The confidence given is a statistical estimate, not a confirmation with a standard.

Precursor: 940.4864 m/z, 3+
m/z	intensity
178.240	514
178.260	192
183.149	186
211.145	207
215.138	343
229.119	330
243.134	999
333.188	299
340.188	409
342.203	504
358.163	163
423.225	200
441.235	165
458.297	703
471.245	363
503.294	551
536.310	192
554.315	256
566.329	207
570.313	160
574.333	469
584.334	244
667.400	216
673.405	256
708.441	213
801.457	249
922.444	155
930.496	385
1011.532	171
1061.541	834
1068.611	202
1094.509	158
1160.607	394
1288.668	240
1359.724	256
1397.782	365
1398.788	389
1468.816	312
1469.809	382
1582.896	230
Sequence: EAANPYYLATPGIVAQVMEQVAGLTGR, good
Modified residues: none; Formula: C125H199N33O39S; Calculated monoisotopic mass: 2818.4324 Da; Precursor error: +1.8 ppm; Share of listed intensity explained: 34%; Backbone bonds with an ion: 12 of 26; Neutral mass: 2818.437 Da; Stretches of unproven order: E1-L8, A9-T10, P11-V14, G23-L24, T25-R27
Assignments: 333.188 (y3) | 503.294 (y5) | 566.329 (int. PGIVAQ) | 574.333 (y6) | 673.405 (y7) | 801.457 (y8) | 922.444 (b8) | 930.496 (y9) | 1061.541 (y10) | 1094.509 (b10) | 1160.607 (y11) | 1288.668 (y12) | 1359.724 (y13)
Further peaks fit a co-eluting peptide: LEVELVPLETLLAGADFVTVHLPLTK (3+), giving 243.134 (b2) | 342.203 (b3) | 458.297 (y4) | 471.245 (b4) | 584.334 (b5) | 708.441 (y6) | 1397.782 (y13) | 1468.816 (y14)

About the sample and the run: The sample was prepared from Moorella thermoacetica ATCC 39073. Proteins were proteolysed with trypsin. Precursors were fragmented using HCD; instrument: Orbitrap Fusion Lumos.